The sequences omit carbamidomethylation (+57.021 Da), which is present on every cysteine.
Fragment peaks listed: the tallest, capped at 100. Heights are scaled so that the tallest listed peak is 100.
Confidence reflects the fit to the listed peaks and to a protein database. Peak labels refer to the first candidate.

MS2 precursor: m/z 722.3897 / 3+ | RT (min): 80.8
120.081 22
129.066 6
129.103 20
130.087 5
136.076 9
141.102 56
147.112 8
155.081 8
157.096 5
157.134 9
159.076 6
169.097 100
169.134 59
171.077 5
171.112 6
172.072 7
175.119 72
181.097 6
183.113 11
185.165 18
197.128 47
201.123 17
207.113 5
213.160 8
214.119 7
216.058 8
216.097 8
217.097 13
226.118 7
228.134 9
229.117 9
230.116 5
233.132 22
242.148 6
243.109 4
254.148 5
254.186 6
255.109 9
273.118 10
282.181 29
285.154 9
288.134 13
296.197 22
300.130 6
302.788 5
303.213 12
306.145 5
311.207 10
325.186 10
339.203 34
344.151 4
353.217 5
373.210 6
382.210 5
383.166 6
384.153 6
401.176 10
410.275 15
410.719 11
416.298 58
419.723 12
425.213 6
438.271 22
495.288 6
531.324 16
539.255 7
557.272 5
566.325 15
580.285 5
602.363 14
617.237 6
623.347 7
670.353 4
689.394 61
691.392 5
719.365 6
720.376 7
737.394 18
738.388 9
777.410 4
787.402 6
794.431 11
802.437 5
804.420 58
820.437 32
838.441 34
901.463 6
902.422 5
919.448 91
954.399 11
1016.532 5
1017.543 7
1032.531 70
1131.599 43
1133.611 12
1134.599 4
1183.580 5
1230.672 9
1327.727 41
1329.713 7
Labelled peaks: 175.12 is y(1) +R; 303.21 is y(2) +K; 416.30 is y(3) +I; 531.32 is y(4) +D; 602.36 is y(5) +A; 689.39 is y(6) +S; 804.42 is y(7) +D; 919.45 is y(8) +D; 1032.53 is y(9) +I; 1131.60 is y(10) +V; 1230.67 is y(11) +V; 1327.73 is y(12) +P; 169.10 is b(2) +PA; 282.18 is b(3) +I; 339.20 is b(4) +G; 438.27 is b(5) +V; 495.29 is b(6) +G; 566.33 is b(7) +A; 623.35 is b(8) +G; 737.39 is b(9) +N; 838.44 is b(10) +T; 902.42 is y(8)-NH3; 820.44 is b(10)-H2O; 1017.54 is b(12)-NH3; 141.10 is a(2); 254.19 is a(3); 311.21 is a(4); 410.28 is a(5); 129.07 is internal GA; 129.10 is internal GV-CO; 157.10 is internal GV; 159.08 is internal SA; 169.13 is internal PV-CO; 171.11 is internal IG; 172.07 is internal GN; 185.17 is internal VI-CO; 197.13 is internal PV; 201.12 is internal ID-CO; 213.16 is internal VI; 214.12 is internal GVG; 216.10 is internal NT; 228.13 is internal VGA; 229.12 is internal ID; 242.15 is internal AIG; 243.11 is internal AGN; 255.11 is internal GNT-H2O; 273.12 is internal GNT; 285.15 is internal GVGA; 296.20 is internal PVV; 300.13 is internal GAGN
Assignment: PAIGVGAGNTPVVIDDSADIKR
Confidence in the match: 0.99
Modified residues: none
Formula: C93H157N27O32
Explained intensity: 76%
Backbone bonds with an ion: 20 of 21
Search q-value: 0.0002
Source protein: Aldehyde-alcohol dehydrogenase (adhE, B4EXR9)
Taxon: Proteus mirabilis
Neutral mass: 2164.147 Da

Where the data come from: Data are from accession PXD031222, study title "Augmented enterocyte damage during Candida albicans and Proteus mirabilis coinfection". The study covers Candida albicans and Proteus mirabilis HI4320. The enzyme used for digestion was trypsin. Analysis was carried out on Q Exactive HF.